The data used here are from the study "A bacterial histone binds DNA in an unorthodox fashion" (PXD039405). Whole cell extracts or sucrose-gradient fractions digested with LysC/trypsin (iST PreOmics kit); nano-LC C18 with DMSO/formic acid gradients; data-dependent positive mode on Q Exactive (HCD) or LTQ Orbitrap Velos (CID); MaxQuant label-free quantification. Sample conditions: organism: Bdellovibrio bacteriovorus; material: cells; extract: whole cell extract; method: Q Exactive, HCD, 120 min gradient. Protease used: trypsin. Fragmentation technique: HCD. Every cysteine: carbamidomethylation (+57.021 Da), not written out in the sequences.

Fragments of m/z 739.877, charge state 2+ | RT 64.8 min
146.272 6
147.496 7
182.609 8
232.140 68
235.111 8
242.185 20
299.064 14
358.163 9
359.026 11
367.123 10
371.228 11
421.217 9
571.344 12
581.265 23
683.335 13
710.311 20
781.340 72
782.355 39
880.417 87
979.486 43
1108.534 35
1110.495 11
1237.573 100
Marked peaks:
  1237.573 y11+
  880.417 y8+
  781.340 y7+
  232.140 y2+
  979.486 y9+
  1108.534 y10+
  581.265 y5+
  710.311 y6+
  242.185 b2+
  683.335 y12++
  371.228 b3+
  358.163 internal EEV
Candidate sequences:
1. LKEEVVAEYADGR | 99%
PTMs: none
Elemental formula: C64H103N17O23
Calculated mass: 1477.7413 Da
Share of listed intensity explained: 79%
Bonds covered: 9 of 12
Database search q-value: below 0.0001
Source protein: Signal peptide peptidase SppA (B9G79_13295, A0A1Z3NAH7)
Residues: 206-218
Protein's organism: Bdellovibrio bacteriovorus
Order not fixed by the main ion series: Y9-D11, G12-R13